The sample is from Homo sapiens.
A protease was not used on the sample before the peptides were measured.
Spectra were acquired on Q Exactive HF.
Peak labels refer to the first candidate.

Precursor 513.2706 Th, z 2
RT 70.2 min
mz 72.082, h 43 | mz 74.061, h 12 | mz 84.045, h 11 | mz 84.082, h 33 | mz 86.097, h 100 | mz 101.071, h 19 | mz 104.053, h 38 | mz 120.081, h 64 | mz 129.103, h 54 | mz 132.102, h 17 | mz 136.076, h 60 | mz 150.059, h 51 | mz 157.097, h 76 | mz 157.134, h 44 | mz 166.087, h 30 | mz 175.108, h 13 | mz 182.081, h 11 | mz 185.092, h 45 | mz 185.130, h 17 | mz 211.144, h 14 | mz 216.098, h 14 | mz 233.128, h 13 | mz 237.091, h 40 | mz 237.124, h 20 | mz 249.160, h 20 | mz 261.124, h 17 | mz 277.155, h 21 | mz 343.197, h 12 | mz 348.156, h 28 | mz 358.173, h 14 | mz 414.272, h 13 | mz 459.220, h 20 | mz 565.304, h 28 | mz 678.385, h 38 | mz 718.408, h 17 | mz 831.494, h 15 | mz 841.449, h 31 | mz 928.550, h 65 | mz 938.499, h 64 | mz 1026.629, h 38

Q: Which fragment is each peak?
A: y1 (150.059); y2 (237.091); y5 (565.304); y6 (678.385); y7 (841.449); y8 (938.499); b2 (185.092); b3 (348.156); a2 (157.097); internal PY-28 (233.128); internal YL-28 (249.160); internal PY (261.124); internal YL (277.155); imm(K-17) (84.082); imm(L/I) (86.097); imm(M) (104.053); imm(Y) (136.076)

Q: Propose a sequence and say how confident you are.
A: SPYLKSLSM
Match confidence: 0.99

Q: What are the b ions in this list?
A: b2 and b3.

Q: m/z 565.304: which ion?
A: The annotation at m/z 565.304 is y5, which stands for the last 5 residues (KSLSM), charge 1+.